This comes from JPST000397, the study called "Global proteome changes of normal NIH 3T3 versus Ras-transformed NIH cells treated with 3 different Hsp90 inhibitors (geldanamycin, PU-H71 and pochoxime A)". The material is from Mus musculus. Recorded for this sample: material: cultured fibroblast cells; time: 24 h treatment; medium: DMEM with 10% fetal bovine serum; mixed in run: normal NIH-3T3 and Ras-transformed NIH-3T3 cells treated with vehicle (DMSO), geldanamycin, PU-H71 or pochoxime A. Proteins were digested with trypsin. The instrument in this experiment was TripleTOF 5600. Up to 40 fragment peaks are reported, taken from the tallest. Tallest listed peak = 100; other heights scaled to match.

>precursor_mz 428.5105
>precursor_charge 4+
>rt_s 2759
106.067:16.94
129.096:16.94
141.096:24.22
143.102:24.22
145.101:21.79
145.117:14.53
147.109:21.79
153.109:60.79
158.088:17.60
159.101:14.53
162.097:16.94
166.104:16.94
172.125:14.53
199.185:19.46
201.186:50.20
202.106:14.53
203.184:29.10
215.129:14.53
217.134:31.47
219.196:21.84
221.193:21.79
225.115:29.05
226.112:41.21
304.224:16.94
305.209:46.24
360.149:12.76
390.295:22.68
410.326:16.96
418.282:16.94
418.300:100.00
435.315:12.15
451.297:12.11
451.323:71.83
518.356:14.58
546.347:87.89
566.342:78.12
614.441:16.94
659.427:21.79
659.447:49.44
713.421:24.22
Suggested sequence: (itraq8)-LQLLEPFDK(itraq8)
Conf.: 0.99
Modified residues: an iTRAQ 8-plex tag on the N-terminus and an iTRAQ 8-plex tag on K9 | Elemental formula: C66[13C]14H131N17[15N]2O21 | Theoretical neutral mass: 1710.0177 Da | Share of listed intensity explained: 21% | Cleavages seen: 4 of 8 | Organism: Mus musculus | Observed mass: 1710.013 Da
Fragment ions:
mz,ion
418.30,b1
451.32,y1
659.45,b3
713.42,y3